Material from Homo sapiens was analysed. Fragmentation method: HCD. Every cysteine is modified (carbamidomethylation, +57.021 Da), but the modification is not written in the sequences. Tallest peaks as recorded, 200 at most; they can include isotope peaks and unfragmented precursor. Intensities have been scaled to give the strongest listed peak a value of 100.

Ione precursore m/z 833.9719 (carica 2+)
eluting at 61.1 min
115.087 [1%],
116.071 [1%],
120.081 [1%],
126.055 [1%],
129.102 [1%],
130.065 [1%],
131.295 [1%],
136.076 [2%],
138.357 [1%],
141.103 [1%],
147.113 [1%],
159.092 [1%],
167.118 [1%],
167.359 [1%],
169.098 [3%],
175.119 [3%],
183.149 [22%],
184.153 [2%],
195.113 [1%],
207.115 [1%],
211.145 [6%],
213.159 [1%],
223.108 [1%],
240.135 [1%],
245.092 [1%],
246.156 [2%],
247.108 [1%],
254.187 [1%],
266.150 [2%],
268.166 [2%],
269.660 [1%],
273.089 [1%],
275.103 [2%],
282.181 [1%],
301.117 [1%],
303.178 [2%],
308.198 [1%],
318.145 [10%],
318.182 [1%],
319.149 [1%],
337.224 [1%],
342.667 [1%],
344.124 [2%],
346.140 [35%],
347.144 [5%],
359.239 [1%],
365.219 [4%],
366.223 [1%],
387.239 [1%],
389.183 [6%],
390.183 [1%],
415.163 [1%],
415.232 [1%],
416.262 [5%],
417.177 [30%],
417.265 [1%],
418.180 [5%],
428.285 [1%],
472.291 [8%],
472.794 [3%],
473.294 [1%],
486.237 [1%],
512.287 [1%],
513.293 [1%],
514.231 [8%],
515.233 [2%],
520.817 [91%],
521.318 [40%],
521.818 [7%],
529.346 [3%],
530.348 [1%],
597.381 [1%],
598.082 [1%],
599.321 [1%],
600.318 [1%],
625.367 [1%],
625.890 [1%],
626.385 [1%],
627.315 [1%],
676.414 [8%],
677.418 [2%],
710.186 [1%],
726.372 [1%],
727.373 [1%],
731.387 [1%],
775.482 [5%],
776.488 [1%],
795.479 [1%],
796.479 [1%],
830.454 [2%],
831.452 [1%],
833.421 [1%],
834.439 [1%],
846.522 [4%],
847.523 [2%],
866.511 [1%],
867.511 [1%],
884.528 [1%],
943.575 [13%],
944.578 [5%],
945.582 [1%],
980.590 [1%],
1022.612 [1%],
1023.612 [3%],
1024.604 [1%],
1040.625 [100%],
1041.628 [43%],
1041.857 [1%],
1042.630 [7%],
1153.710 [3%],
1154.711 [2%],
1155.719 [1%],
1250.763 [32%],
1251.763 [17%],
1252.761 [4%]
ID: [Gln->pyro-Glu]-QYAAPLPPAVFLGLAR
Chance of being right: 0.99
Mods: cyclisation to pyroglutamate on the N-terminus
Calculated monoisotopic mass: 1665.9243 Da
Error: +3.0 ppm
Share of listed intensity explained: 95%
Backbone bonds with an ion: 14 of 15
Species: Homo sapiens
Measured neutral mass: 1665.929 Da
Order taken from the database: Q1-Y2
Interpreted peaks: 175.119 y1 +R, 246.156 y2 +A, 359.239 y3 +L, 416.262 y4 +G, 529.346 y5 +L, 676.414 y6 +F, 775.482 y7 +V, 846.522 y8 +A, 943.575 y9 +P, 472.291 y9(2+), 1040.625 y10 +P, 520.817 y10(2+), 1153.710 y11 +L, 1250.763 y12 +P, 625.890 y12(2+), 275.103 b2 +[Gln->pyro-Glu]-QY, 346.140 b3 +A, 417.177 b4 +A, 514.231 b5 +P, 627.315 b6 +L, 247.108 a2, 318.145 a3, 389.183 a4, 486.237 a5, 599.321 a6, 141.103 internal AP-CO, 167.118 internal PP-CO, 169.098 internal AP, 183.149 internal PL-CO, 195.113 internal PP, 211.145 internal PL, 240.135 internal AAP, 266.150 internal PPA, 268.166 internal PAV, 282.181 internal APL, 308.198 internal PLP, 318.182 internal AVF, 365.219 internal PPAV, 415.232 internal PAVF, 512.287 internal PPAVF, 625.367 internal PPAVFL, 120.081 immonium F, 136.076 immonium Y, 184.153 internal PL-CO+i, 319.149 a3+i, 347.144 b3+i, 366.223 internal PPAV+i, 390.183 a4+i, 417.265 y4+i, 418.180 b4+i, 472.794 y9(2+)+i, 473.294 y9(2+)+2i, 513.293 internal PPAVF+i, 515.233 b5+i, 521.318 y10(2+)+i, 521.818 y10(2+)+2i, 530.348 y5+i, 600.318 a6+i, 677.418 y6+i, 776.488 y7+i, 847.523 y8+i, 944.578 y9+i, 945.582 y9+2i, 1041.628 y10+i, 1042.630 y10+2i, 1154.711 y11+i, 1155.719 y11+2i, 1251.763 y12+i, 1252.761 y12+2i